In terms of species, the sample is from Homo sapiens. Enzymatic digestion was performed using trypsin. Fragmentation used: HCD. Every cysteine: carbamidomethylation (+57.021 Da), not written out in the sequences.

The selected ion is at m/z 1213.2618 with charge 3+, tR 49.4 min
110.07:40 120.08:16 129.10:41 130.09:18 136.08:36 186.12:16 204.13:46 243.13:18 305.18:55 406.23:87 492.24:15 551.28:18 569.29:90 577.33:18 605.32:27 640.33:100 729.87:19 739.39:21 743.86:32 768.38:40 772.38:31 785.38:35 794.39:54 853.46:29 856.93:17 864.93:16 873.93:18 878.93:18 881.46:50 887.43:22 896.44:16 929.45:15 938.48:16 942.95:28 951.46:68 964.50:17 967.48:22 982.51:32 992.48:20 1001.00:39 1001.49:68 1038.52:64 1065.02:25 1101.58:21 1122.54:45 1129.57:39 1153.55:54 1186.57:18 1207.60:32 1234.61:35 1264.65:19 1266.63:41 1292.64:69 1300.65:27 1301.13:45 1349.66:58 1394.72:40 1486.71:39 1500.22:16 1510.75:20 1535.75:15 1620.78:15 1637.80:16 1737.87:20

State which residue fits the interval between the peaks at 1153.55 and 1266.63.
A residue mass of 113.08, that of leucine or isoleucine (L/I), matches the observed gap of 113.08.

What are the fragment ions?
204.13 -> y2 +GK, 305.18 -> y3 +T, 406.23 -> y4 +T, 569.29 -> y5 +Y, 640.33 -> y6 +A, 739.39 -> y7 +V, 967.48 -> y9 +NN, 1038.52 -> y10 +A, 1153.55 -> y11 +D, 1266.63 -> y12 +I, 1394.72 -> y13 +K, 1637.80 -> y15 +QD, 492.24 -> b4, 605.32 -> b5 +L, 768.38 -> b6 +Y, 881.46 -> b7 +L, 982.51 -> b8 +T, 1129.57 -> b9 +F, 1292.64 -> b10 +Y, 1349.66 -> b11 +G, 1486.71 -> b12 +H, 743.86 -> b12++, 794.39 -> b13++ +T, 887.43 -> b14++ +W, 951.46 -> b15++ +Q, 1001.00 -> b16++ +V, 1065.02 -> b17++ +Q, 1122.54 -> b18++ +D, 1186.57 -> b19++ +K, 1300.65 -> b21++ +ID, 129.10 -> y1-H2O, 130.09 -> y1-NH3, 186.12 -> y2-H2O, 551.28 -> y5-H2O, 1620.78 -> y15-NH3, 964.50 -> b8-H2O, 785.38 -> b13-H2O++, 878.93 -> b14-NH3++, 942.95 -> b15-NH3++, 992.48 -> b16-NH3++, 1234.61 -> b20-NH3++, 577.33 -> a5, 1101.58 -> a9, 1264.65 -> a10, 1207.60 -> precursor-NH3+++, 110.07 -> immonium H, 120.08 -> immonium F, 136.08 -> immonium Y, 1001.49 -> b16++ iso1

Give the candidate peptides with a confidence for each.
RMGFLYLTFYGHTWQVQDKIDANNVAYTTGK
P(correct): 99%
Other candidates: n/a